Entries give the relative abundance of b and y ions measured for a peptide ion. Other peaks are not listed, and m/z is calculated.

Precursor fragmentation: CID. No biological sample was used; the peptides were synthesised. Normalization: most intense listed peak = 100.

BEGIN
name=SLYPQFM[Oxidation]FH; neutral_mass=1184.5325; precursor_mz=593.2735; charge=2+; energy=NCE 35
|m/e|I|Ion|
|-----|-----|-----|
|201.123|7|b2|
|303.145|1|y2|
|363.157|1|y5++|
|364.187|27|b3|
|411.684|32|y6++|
|450.181|2|y3|
|461.239|2|b4|
|493.215|93|y7++|
|549.758|1|y8++|
|597.249|1|y4|
|725.308|1|y5|
|736.366|1|b6|
|822.360|100|y6|
|883.402|1|b7|
|985.424|12|y7|
|1030.470|1|b8|
END

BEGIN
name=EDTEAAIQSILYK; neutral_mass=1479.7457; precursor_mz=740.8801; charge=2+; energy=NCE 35
|m/e|I|Ion|
|-----|-----|-----|
|245.077|1|b2|
|310.176|23|y2|
|346.124|3|b3|
|376.221|1|y6++|
|423.260|100|y3|
|468.282|2|y8++|
|475.167|6|b4|
|536.344|51|y4|
|546.204|12|b5|
|568.322|1|y10++|
|617.241|28|b6|
|618.845|13|y11++|
|623.376|74|y5|
|676.359|2|y12++|
|730.325|31|b7|
|751.435|71|y6|
|858.384|29|b8|
|864.519|73|y7|
|935.556|73|y8|
|945.416|36|b9|
|1006.593|45|y9|
|1058.500|68|b10|
|1135.636|10|y10|
|1171.584|32|b11|
|1236.683|5|y11|
|1334.647|22|b12|
END

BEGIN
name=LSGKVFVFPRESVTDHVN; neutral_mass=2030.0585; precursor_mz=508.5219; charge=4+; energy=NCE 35
|m/e|I|Ion|
|-----|-----|-----|
|185.098|1|y3++|
|201.123|9|b2|
|232.129|2|y2|
|243.158|1|b5++|
|293.135|6|y5++|
|316.692|3|b6++|
|342.669|1|y6++|
|366.226|11|b7++|
|369.188|2|y3|
|385.191|8|y10+++|
|386.185|2|y7++|
|386.240|2|b4|
|420.908|1|b11+++|
|434.214|18|y11+++|
|439.760|20|b8++|
|449.919|6|b12+++|
|450.707|10|y8++|
|467.237|4|y12+++|
|482.942|3|b13+++|
|484.215|5|y4|
|485.308|4|b5|
|488.287|1|b9++|
|516.260|1|y13+++|
|516.624|1|b14+++|
|528.757|1|y9++|
|549.283|1|y14+++|
|566.337|1|b10++|
|577.283|100|y10++|
|585.263|27|y5|
|600.653|14|b16+++|
|630.859|1|b11++|
|632.377|10|b6|
|650.818|76|y11++|
|674.375|30|b12++|
|684.331|1|y6|
|700.352|22|y12++|
|723.909|16|b13++|
|731.445|24|b7|
|771.363|1|y7|
|773.886|12|y13++|
|823.420|16|y14++|
|831.946|5|b15++|
|878.513|2|b8|
|900.406|2|y8|
|900.476|2|b16++|
|959.495|1|y17++|
|1153.560|1|y10|
END

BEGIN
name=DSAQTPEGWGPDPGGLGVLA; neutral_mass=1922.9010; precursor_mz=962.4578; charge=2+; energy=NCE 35
|m/e|I|Ion|
|-----|-----|-----|
|274.103|1|b3|
|302.207|1|y3|
|359.229|3|y4|
|402.162|7|b4|
|472.313|2|y5|
|503.210|31|b5|
|529.334|5|y6|
|586.356|4|y7|
|600.262|2|b6|
|683.409|38|y8|
|729.305|14|b7|
|786.326|8|b8|
|798.436|5|y9|
|895.488|39|y10|
|952.510|100|y11|
|972.406|41|b9|
|1029.427|19|b10|
|1126.480|2|b11|
|1138.589|12|y12|
|1195.611|21|y13|
|1241.507|23|b12|
|1324.653|2|y14|
|1338.560|2|b13|
|1395.581|4|b14|
|1421.706|44|y15|
|1452.603|2|b15|
|1522.754|14|y16|
|1565.687|8|b16|
|1622.708|2|b17|
|1650.812|1|y17|
|1721.777|7|b18|
|1721.849|7|y18|
END

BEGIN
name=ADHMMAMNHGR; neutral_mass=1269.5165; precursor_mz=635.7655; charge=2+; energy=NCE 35
|m/e|I|Ion|
|-----|-----|-----|
|324.130|21|b3|
|369.199|12|y3|
|394.648|2|b7++|
|455.171|16|b4|
|520.199|4|b9++|
|542.734|100|y9++|
|548.710|7|b10++|
|600.247|20|y10++|
|614.283|64|y5|
|657.248|8|b6|
|685.320|31|y6|
|816.360|50|y7|
|902.332|8|b8|
|947.401|8|y8|
|1096.412|9|b10|
END

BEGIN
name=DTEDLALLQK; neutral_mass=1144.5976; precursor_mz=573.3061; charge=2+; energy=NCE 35
|m/e|I|Ion|
|-----|-----|-----|
|217.082|17|b2|
|275.171|24|y2|
|343.234|1|y6++|
|346.124|11|b3|
|388.255|76|y3|
|461.151|25|b4|
|465.269|14|y8++|
|501.340|100|y4|
|515.793|5|y9++|
|645.273|65|b6|
|685.461|33|y6|
|758.357|49|b7|
|800.488|60|y7|
|871.441|46|b8|
|929.530|61|y8|
|999.499|24|b9|
|1030.578|1|y9|
END